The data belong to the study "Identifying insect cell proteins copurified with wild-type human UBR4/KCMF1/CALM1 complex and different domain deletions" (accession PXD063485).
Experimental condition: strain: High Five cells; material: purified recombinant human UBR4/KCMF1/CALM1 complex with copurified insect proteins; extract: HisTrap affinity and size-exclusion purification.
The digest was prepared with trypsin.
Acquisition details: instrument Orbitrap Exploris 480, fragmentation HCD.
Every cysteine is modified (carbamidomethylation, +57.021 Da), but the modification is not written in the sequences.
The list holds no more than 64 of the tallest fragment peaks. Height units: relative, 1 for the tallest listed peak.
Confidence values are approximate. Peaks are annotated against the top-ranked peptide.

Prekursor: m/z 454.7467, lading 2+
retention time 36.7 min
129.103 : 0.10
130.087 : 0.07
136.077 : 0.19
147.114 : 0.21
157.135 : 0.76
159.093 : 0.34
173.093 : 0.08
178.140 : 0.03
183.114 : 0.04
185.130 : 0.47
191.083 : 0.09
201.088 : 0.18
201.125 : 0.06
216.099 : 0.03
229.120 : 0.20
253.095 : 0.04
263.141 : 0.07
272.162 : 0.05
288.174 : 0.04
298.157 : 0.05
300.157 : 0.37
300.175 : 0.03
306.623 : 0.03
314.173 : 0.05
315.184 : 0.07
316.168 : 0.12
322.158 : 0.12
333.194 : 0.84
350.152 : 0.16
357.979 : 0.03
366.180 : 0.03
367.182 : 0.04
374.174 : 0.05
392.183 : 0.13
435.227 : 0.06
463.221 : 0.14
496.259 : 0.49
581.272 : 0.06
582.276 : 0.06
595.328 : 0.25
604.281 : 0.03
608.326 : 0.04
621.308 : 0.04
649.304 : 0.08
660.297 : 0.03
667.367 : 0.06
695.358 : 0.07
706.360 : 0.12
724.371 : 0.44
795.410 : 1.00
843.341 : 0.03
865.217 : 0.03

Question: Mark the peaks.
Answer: {"y1-H2O": 129.103, "y1-NH3": 130.087, "immonium Y": 136.077, "y1": 147.114, "a2": 157.135, "immonium W": 159.093, "AE-CO internal": 173.093, "b2": 185.130, "AE internal": 201.088, "EV-CO internal": 201.125, "EV internal": 229.120, "VY internal": 263.141, "AEV internal": 300.157, "b3": 314.173, "y2-H2O": 315.184, "y2-NH3": 316.168, "YW-CO internal": 322.158, "y2": 333.194, "YW internal": 350.152, "EVY-H2O internal": 374.174, "EVY internal": 392.183, "AEVY internal": 463.221, "y3": 496.259, "y4": 595.328, "y5-H2O": 706.360, "y5": 724.371, "y6": 795.410}

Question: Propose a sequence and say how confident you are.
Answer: IAEVYWK (confidence 0.99)